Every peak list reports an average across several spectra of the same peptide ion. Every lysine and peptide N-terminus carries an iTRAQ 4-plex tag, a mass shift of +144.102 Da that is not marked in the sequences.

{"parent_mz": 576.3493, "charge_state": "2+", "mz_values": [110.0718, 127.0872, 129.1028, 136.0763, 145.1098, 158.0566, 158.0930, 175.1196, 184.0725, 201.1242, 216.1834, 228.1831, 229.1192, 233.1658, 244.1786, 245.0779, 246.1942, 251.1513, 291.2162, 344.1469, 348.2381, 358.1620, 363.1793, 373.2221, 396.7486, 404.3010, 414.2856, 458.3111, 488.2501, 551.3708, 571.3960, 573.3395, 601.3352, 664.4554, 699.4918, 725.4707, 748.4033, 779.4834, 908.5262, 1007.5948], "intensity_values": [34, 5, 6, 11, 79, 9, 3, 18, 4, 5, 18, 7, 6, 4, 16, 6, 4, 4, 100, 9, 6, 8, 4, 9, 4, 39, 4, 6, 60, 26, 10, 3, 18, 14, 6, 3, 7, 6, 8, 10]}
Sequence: VEDIFIK (near certain)
PTMs: only the fixed ones | Chemical formula: C49[13C]6H90N10[15N]2O14 | Calculated mass: 1150.6841 Da | Stretches of unproven order: none
Assignments: 145.1098 (whole tag) | 201.1242 (int(DI-CO)) | 216.1834 (a1) | 229.1192 (int(DI)) | 244.1786 (b1) | 245.0779 (int(ED)) | 291.2162 (y1) | 358.1620 (int(EDI)) | 373.2221 (b2) | 404.3010 (y2) | 488.2501 (b3) | 551.3708 (y3) | 573.3395 (a4) | 601.3352 (b4) | 664.4554 (y4) | 748.4033 (b5) | 779.4834 (y5) | 908.5262 (y6)

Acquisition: Material from Plasmodium falciparum was analysed. Peptides were fragmented with HCD.